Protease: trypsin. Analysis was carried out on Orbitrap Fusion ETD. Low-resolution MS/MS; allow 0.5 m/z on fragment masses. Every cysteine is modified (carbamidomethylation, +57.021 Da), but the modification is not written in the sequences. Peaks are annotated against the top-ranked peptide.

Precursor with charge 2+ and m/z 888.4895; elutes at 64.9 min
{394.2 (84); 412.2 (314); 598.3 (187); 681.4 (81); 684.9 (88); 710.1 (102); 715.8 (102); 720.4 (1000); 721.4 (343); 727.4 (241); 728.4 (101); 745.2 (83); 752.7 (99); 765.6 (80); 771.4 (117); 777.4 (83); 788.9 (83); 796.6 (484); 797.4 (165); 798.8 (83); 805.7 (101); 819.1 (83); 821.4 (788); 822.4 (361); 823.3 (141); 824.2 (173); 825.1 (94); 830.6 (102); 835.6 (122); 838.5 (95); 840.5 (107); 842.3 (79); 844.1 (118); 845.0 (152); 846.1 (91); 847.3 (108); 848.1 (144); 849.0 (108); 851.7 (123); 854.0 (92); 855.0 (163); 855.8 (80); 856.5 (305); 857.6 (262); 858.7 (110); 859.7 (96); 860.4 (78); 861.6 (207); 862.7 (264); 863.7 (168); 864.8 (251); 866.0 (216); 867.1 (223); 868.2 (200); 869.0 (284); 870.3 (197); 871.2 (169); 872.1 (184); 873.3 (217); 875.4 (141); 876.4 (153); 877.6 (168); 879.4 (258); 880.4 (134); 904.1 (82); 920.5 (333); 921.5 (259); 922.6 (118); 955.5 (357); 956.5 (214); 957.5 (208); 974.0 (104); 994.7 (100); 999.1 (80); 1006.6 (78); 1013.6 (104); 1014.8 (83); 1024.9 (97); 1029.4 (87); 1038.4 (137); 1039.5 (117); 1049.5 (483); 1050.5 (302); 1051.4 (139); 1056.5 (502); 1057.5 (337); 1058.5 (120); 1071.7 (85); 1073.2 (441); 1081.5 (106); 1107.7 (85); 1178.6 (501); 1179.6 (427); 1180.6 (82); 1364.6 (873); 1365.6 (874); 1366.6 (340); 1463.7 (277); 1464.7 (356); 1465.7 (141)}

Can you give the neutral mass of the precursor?
Applying (m/z − 1.00728) × 2 yields 1774.964 Da.

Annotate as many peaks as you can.
394.2 b4-H2O; 412.2 b4; 598.3 b5; 720.4 y6; 721.4 y6 iso1; 727.4 b6; 728.4 b6 iso1; 796.6 y13++; 821.4 y7; 822.4 y7 iso1; 838.5 b7-H2O; 856.5 b7; 879.4 precursor-H2O++; 920.5 y8; 955.5 b8; 956.5 b8 iso1; 1038.4 b9-H2O; 1049.5 y9; 1050.5 y9 iso1; 1056.5 b9; 1057.5 b9 iso1; 1178.6 y10; 1179.6 y10 iso1; 1364.6 y11; 1365.6 y11 iso1; 1463.7 y12

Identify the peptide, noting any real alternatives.
ALKVWEEVTPLTFSR [99%]

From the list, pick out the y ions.
y6, y7, y8, y9, y10, y11, y12 and y13.

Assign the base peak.
It is y6 at m/z 720.4: the last 6 residues (PLTFSR), charge 1+.